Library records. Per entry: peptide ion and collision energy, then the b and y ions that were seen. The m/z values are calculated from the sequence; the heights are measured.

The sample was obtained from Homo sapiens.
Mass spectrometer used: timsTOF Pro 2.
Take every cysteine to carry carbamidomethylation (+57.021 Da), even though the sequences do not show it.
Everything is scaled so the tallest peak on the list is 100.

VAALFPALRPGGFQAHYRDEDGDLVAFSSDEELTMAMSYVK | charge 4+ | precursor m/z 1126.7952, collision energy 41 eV
BEGIN PEAKS
> <p m="409.245" h="100.0"/> "y3"
> <p m="496.277" h="57.1"/> "y4"
> <p m="502.302" h="28.6"/> "b5"
> <p m="586.788" h="13.0"/> "y10++"
> <p m="627.317" h="68.8"/> "y5"
> <p m="651.309" h="32.5"/> "y11++"
> <p m="698.354" h="39.0"/> "y6"
> <p m="752.339" h="90.9"/> "y13++"
> <p m="795.855" h="46.8"/> "y14++"
> <p m="829.395" h="36.4"/> "y7"
> <p m="869.389" h="15.6"/> "y15++"
> <p m="930.442" h="16.9"/> "y8"
> <p m="1043.526" h="57.1"/> "y9"
> <p m="1172.569" h="71.4"/> "y10"
> <p m="1348.683" h="13.0"/> "b25++"
> <p m="1384.201" h="54.5"/> "b26++"
> <p m="1501.251" h="15.6"/> "b28++"
> <p m="1503.671" h="13.0"/> "y13"
> <p m="1504.668" h="29.9"/> "y26++"
> <p m="1590.703" h="13.0"/> "y14"
END PEAKS

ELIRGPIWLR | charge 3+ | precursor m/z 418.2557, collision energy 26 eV
BEGIN PEAKS
> <p m="175.119" h="23.2"/> "y1"
> <p m="288.203" h="23.2"/> "y2"
> <p m="342.713" h="27.3"/> "y5++"
> <p m="449.275" h="38.1"/> "y7++"
> <p m="474.282" h="100.0"/> "y3"
> <p m="505.817" h="37.6"/> "y8++"
> <p m="512.319" h="12.4"/> "b4"
> <p m="562.359" h="22.2"/> "y9++"
> <p m="569.341" h="47.4"/> "b5"
> <p m="587.366" h="25.3"/> "y4"
> <p m="666.393" h="19.6"/> "b6"
> <p m="684.419" h="26.8"/> "y5"
> <p m="741.441" h="19.1"/> "y6"
> <p m="779.477" h="16.0"/> "b7"
END PEAKS

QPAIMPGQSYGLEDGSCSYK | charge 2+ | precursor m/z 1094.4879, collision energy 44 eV
BEGIN PEAKS
> <p m="397.208" h="91.1"/> "y3"
> <p m="410.240" h="48.2"/> "b4"
> <p m="541.280" h="44.7"/> "b5"
> <p m="701.292" h="83.9"/> "y6"
> <p m="816.319" h="39.3"/> "y7"
> <p m="823.413" h="37.5"/> "b8"
> <p m="1058.446" h="100.0"/> "y9"
> <p m="1115.467" h="78.6"/> "y10"
> <p m="1365.563" h="19.6"/> "y12"
> <p m="1647.696" h="39.3"/> "y15"
END PEAKS

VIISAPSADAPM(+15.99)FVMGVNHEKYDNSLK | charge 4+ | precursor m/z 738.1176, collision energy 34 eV
BEGIN PEAKS
> <p m="326.244" h="13.6"/> "b3"
> <p m="413.276" h="56.8"/> "b4"
> <p m="461.272" h="28.4"/> "y4"
> <p m="484.313" h="43.2"/> "b5"
> <p m="567.283" h="100.0"/> "y9++"
> <p m="576.299" h="65.9"/> "y5"
> <p m="624.304" h="26.1"/> "y10++"
> <p m="702.349" h="42.0"/> "y12++"
> <p m="739.362" h="68.2"/> "y6"
> <p m="739.435" h="40.9"/> "b8"
> <p m="817.404" h="65.9"/> "y14++"
> <p m="854.462" h="12.5"/> "b9"
> <p m="867.457" h="29.5"/> "y7"
> <p m="890.938" h="33.0"/> "y15++"
> <p m="925.499" h="23.9"/> "b10"
> <p m="996.500" h="12.5"/> "y8"
> <p m="1012.982" h="68.2"/> "y17++"
> <p m="1048.501" h="11.4"/> "y18++"
> <p m="1106.014" h="51.1"/> "y19++"
> <p m="1141.533" h="61.4"/> "y20++"
> <p m="1185.049" h="11.4"/> "y21++"
> <p m="1312.610" h="27.3"/> "y24++"
> <p m="1403.691" h="27.3"/> "y12"
END PEAKS

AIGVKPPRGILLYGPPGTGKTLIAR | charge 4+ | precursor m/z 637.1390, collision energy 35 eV
BEGIN PEAKS
> <p m="341.218" h="46.1"/> "b4"
> <p m="359.240" h="9.6"/> "y3"
> <p m="430.272" h="52.9"/> "y8++"
> <p m="472.324" h="45.2"/> "y4"
> <p m="507.309" h="10.6"/> "y10++"
> <p m="551.858" h="55.8"/> "b11++"
> <p m="555.835" h="100.0"/> "y11++"
> <p m="566.366" h="9.6"/> "b6"
> <p m="573.372" h="59.6"/> "y5"
> <p m="584.346" h="11.5"/> "y12++"
> <p m="608.400" h="63.5"/> "b12++"
> <p m="665.878" h="51.0"/> "y13++"
> <p m="689.932" h="65.4"/> "b13++"
> <p m="701.467" h="19.2"/> "y6"
> <p m="718.443" h="44.2"/> "b14++"
> <p m="758.488" h="19.2"/> "y7"
> <p m="859.536" h="19.2"/> "y8"
> <p m="916.557" h="54.8"/> "y9"
> <p m="1013.610" h="44.2"/> "y10"
> <p m="1039.118" h="26.0"/> "y20++"
> <p m="1110.663" h="9.6"/> "y11"
> <p m="1167.684" h="48.1"/> "y12"
END PEAKS

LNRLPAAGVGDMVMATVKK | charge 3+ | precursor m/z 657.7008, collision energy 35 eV
BEGIN PEAKS
> <p m="275.208" h="25.9"/> "y2"
> <p m="333.208" h="20.3"/> "b6++"
> <p m="368.727" h="30.8"/> "b7++"
> <p m="374.276" h="49.7"/> "y3"
> <p m="384.235" h="28.7"/> "b3"
> <p m="397.238" h="25.2"/> "b8++"
> <p m="446.772" h="33.6"/> "b9++"
> <p m="454.259" h="37.8"/> "y8++"
> <p m="475.324" h="14.7"/> "y4"
> <p m="497.319" h="16.8"/> "b4"
> <p m="511.772" h="28.0"/> "y9++"
> <p m="532.796" h="29.4"/> "b11++"
> <p m="540.283" h="30.8"/> "y10++"
> <p m="546.361" h="54.5"/> "y5"
> <p m="589.817" h="20.3"/> "y11++"
> <p m="665.409" h="25.2"/> "b6"
> <p m="677.401" h="83.2"/> "y6"
> <p m="736.446" h="32.9"/> "b7"
> <p m="748.889" h="7.0"/> "b15++"
> <p m="776.470" h="37.1"/> "y7"
> <p m="793.468" h="100.0"/> "b8"
> <p m="892.536" h="18.2"/> "b9"
> <p m="907.510" h="15.4"/> "y8"
> <p m="949.558" h="16.1"/> "b10"
> <p m="1022.537" h="21.7"/> "y9"
> <p m="1064.585" h="18.2"/> "b11"
> <p m="1079.559" h="25.2"/> "y10"
> <p m="1178.627" h="42.7"/> "y11"
> <p m="1195.625" h="7.0"/> "b12"
> <p m="1235.649" h="28.0"/> "y12"
> <p m="1425.734" h="7.7"/> "b14"
END PEAKS

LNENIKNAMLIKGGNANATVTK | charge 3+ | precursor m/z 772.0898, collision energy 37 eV
BEGIN PEAKS
> <p m="228.134" h="61.0"/> "b2"
> <p m="248.160" h="89.5"/> "y2"
> <p m="347.229" h="35.8"/> "y3"
> <p m="357.177" h="70.5"/> "b3"
> <p m="448.277" h="45.3"/> "y4"
> <p m="471.220" h="42.1"/> "b4"
> <p m="519.314" h="24.2"/> "y5"
> <p m="530.791" h="41.1"/> "y11++"
> <p m="571.305" h="100.0"/> "b10++"
> <p m="584.304" h="37.9"/> "b5"
> <p m="587.333" h="42.1"/> "y12++"
> <p m="633.357" h="12.6"/> "y6"
> <p m="643.875" h="63.1"/> "y13++"
> <p m="691.895" h="12.6"/> "b12++"
> <p m="709.395" h="25.3"/> "y14++"
> <p m="744.914" h="32.6"/> "y15++"
> <p m="801.935" h="22.1"/> "y16++"
> <p m="818.437" h="37.9"/> "y8"
> <p m="826.442" h="58.9"/> "b7"
> <p m="865.983" h="11.6"/> "y17++"
> <p m="875.458" h="50.5"/> "y9"
> <p m="897.479" h="10.5"/> "b8"
> <p m="922.525" h="22.1"/> "y18++"
> <p m="932.480" h="49.5"/> "y10"
> <p m="933.996" h="11.6"/> "b18++"
> <p m="1028.519" h="30.5"/> "b9"
> <p m="1044.068" h="40.0"/> "y20++"
> <p m="1060.575" h="11.6"/> "y11"
> <p m="1141.603" h="22.1"/> "b10"
> <p m="1173.659" h="10.5"/> "y12"
> <p m="1254.688" h="37.9"/> "b11"
> <p m="1602.863" h="23.2"/> "y16"
END PEAKS

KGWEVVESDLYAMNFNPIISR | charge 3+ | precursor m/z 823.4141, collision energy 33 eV
BEGIN PEAKS
> <p m="262.151" h="41.1"/> "y2"
> <p m="293.190" h="34.3"/> "y5++"
> <p m="350.211" h="58.9"/> "y6++"
> <p m="375.235" h="97.3"/> "y3"
> <p m="414.716" h="89.1"/> "b7++"
> <p m="480.767" h="28.8"/> "y8++"
> <p m="488.319" h="16.4"/> "y4"
> <p m="501.246" h="13.7"/> "b4"
> <p m="515.746" h="93.2"/> "b9++"
> <p m="546.287" h="68.5"/> "y9++"
> <p m="572.288" h="39.7"/> "b10++"
> <p m="581.805" h="100.0"/> "y10++"
> <p m="585.372" h="64.4"/> "y5"
> <p m="600.314" h="42.5"/> "b5"
> <p m="653.819" h="82.2"/> "b11++"
> <p m="663.337" h="13.7"/> "y11++"
> <p m="689.338" h="83.5"/> "b12++"
> <p m="699.382" h="93.2"/> "b6"
> <p m="699.415" h="50.7"/> "y6"
> <p m="719.879" h="32.9"/> "y12++"
> <p m="754.858" h="83.5"/> "b13++"
> <p m="828.425" h="16.4"/> "b7"
> <p m="846.483" h="52.1"/> "y7"
> <p m="885.414" h="15.1"/> "b15++"
> <p m="885.430" h="34.3"/> "y15++"
> <p m="960.526" h="37.0"/> "y8"
> <p m="984.498" h="86.3"/> "y17++"
> <p m="1030.484" h="63.0"/> "b9"
> <p m="1047.504" h="67.1"/> "b18++"
> <p m="1091.567" h="38.4"/> "y9"
> <p m="1143.568" h="61.6"/> "b10"
> <p m="1147.562" h="34.3"/> "b20++"
> <p m="1162.604" h="34.3"/> "y10"
> <p m="1306.631" h="32.9"/> "b11"
> <p m="1325.667" h="38.4"/> "y11"
> <p m="1377.668" h="56.2"/> "b12"
> <p m="1508.709" h="49.3"/> "b13"
> <p m="1622.752" h="13.7"/> "b14"
END PEAKS

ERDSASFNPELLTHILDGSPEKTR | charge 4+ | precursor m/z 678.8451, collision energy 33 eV
BEGIN PEAKS
> <p m="315.682" h="82.1"/> "y5++"
> <p m="401.178" h="16.7"/> "b3"
> <p m="404.262" h="92.9"/> "y3"
> <p m="445.222" h="73.8"/> "y8++"
> <p m="488.210" h="59.5"/> "b4"
> <p m="501.764" h="100.0"/> "y9++"
> <p m="502.725" h="75.0"/> "b9++"
> <p m="533.304" h="32.2"/> "y4"
> <p m="559.247" h="91.7"/> "b5"
> <p m="626.836" h="52.4"/> "y11++"
> <p m="630.357" h="48.8"/> "y5"
> <p m="646.279" h="85.7"/> "b6"
> <p m="677.360" h="14.3"/> "y12++"
> <p m="717.389" h="25.0"/> "y6"
> <p m="733.902" h="25.0"/> "y13++"
> <p m="774.410" h="41.7"/> "y7"
> <p m="790.444" h="11.9"/> "y14++"
> <p m="793.348" h="57.1"/> "b7"
> <p m="854.965" h="41.7"/> "y15++"
> <p m="855.926" h="14.3"/> "b15++"
> <p m="889.437" h="48.8"/> "y8"
> <p m="903.491" h="65.5"/> "y16++"
> <p m="907.390" h="84.5"/> "b8"
> <p m="960.513" h="13.1"/> "y17++"
> <p m="969.981" h="13.1"/> "b17++"
> <p m="1002.521" h="91.7"/> "y9"
> <p m="1042.008" h="66.7"/> "b19++"
> <p m="1115.605" h="38.1"/> "y10"
> <p m="1252.664" h="11.9"/> "y11"
END PEAKS

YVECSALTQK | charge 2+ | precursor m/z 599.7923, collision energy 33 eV
BEGIN PEAKS
> <p m="263.139" h="10.9"/> "b2"
> <p m="376.219" h="41.6"/> "y3"
> <p m="392.182" h="49.5"/> "b3"
> <p m="489.303" h="23.8"/> "y4"
> <p m="560.340" h="74.3"/> "y5"
> <p m="647.372" h="13.9"/> "y6"
> <p m="710.281" h="48.5"/> "b6"
> <p m="807.403" h="34.6"/> "y7"
> <p m="936.445" h="100.0"/> "y8"
> <p m="1035.514" h="9.9"/> "y9"
END PEAKS

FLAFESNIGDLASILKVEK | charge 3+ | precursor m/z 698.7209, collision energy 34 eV
BEGIN PEAKS
> <p m="261.160" h="66.7"/> "b2"
> <p m="276.155" h="66.7"/> "y2"
> <p m="332.197" h="56.0"/> "b3"
> <p m="375.224" h="78.7"/> "y3"
> <p m="479.265" h="56.0"/> "b4"
> <p m="500.824" h="14.7"/> "y9++"
> <p m="503.319" h="92.0"/> "y4"
> <p m="586.848" h="97.3"/> "y11++"
> <p m="608.308" h="14.7"/> "b5"
> <p m="616.403" h="13.3"/> "y5"
> <p m="643.390" h="82.7"/> "y12++"
> <p m="700.411" h="34.7"/> "y13++"
> <p m="729.487" h="13.3"/> "y6"
> <p m="743.927" h="48.0"/> "y14++"
> <p m="808.449" h="45.3"/> "y15++"
> <p m="816.519" h="65.3"/> "y7"
> <p m="881.983" h="66.7"/> "y16++"
> <p m="887.556" h="93.3"/> "y8"
> <p m="917.501" h="100.0"/> "y17++"
> <p m="1000.640" h="14.7"/> "y9"
> <p m="1094.515" h="70.7"/> "b10"
> <p m="1115.667" h="13.3"/> "y10"
> <p m="1172.688" h="76.0"/> "y11"
> <p m="1285.773" h="56.0"/> "y12"
END PEAKS

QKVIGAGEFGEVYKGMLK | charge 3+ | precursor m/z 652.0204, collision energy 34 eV
BEGIN PEAKS
> <p m="257.161" h="72.9"/> "b2"
> <p m="356.229" h="64.3"/> "b3"
> <p m="370.212" h="72.9"/> "y6++"
> <p m="448.259" h="34.3"/> "y4"
> <p m="512.778" h="80.0"/> "y9++"
> <p m="576.354" h="50.0"/> "y5"
> <p m="586.313" h="100.0"/> "y10++"
> <p m="650.834" h="41.4"/> "y11++"
> <p m="654.393" h="64.3"/> "b7"
> <p m="679.345" h="14.3"/> "y12++"
> <p m="714.863" h="85.7"/> "y13++"
> <p m="739.417" h="74.3"/> "y6"
> <p m="743.374" h="40.0"/> "y14++"
> <p m="799.916" h="20.0"/> "y15++"
> <p m="838.486" h="30.0"/> "y7"
> <p m="967.528" h="50.0"/> "y8"
> <p m="1024.550" h="14.3"/> "y9"
> <p m="1116.568" h="14.3"/> "b11"
> <p m="1171.618" h="28.6"/> "y10"
> <p m="1357.682" h="14.3"/> "y12"
END PEAKS

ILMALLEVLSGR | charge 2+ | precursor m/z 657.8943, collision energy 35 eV
BEGIN PEAKS
> <p m="358.216" h="45.8"/> "b3"
> <p m="429.253" h="18.6"/> "b4"
> <p m="531.325" h="16.9"/> "y5"
> <p m="660.367" h="100.0"/> "y6"
> <p m="773.452" h="35.6"/> "y7"
> <p m="886.536" h="18.6"/> "y8"
> <p m="957.573" h="16.9"/> "y9"
> <p m="1088.613" h="79.6"/> "y10"
> <p m="1140.670" h="16.9"/> "b11"
END PEAKS

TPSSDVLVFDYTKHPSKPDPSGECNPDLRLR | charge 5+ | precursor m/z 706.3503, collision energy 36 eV
BEGIN PEAKS
> <p m="488.199" h="35.9"/> "b5"
> <p m="587.267" h="12.8"/> "b6"
> <p m="672.415" h="44.9"/> "y5"
> <p m="700.351" h="12.8"/> "b7"
> <p m="707.349" h="71.8"/> "y12++"
> <p m="764.862" h="100.0"/> "y13++"
> <p m="969.479" h="37.2"/> "y17++"
END PEAKS